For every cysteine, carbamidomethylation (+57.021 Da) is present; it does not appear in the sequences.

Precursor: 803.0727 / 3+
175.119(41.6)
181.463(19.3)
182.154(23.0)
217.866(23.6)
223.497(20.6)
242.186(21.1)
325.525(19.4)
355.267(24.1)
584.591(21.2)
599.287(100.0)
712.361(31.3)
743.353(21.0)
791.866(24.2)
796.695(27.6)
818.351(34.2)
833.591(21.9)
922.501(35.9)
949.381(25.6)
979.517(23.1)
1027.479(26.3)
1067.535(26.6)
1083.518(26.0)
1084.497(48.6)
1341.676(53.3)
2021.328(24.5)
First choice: IKLGNGFHEDTESGPLISAEHR, probability 90%
Modified residues: none | Monoisotopic mass: 2406.1928 Da | Mass error: +1.4 ppm | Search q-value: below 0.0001 | Protein match: Betaine-aldehyde dehydrogenase (BATR1942_13345, A0ABM5M0A5) | Observed mass: 2406.196 Da | Order not fixed by the main ion series: I1-K2, G4-S13, S18-H21
What each peak is: 599.29 -> y5 | 175.12 -> y1 | 922.50 -> y8 | 712.36 -> y6 | 1083.52 -> y20(2+) | 791.87 -> b15(2+) | 355.27 -> b3 | 979.52 -> y9 | 242.19 -> b2 | 743.35 -> b14(2+)

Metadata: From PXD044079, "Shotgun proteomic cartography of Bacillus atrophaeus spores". Source organism: Bacillus atrophaeus ATCC 9372. Recorded for this sample: strain: ATCC 9372; material: spores; extract: SDS-PAGE single band, trypsin digest. Digestion protease: trypsin. Analysis was carried out on Q Exactive HF.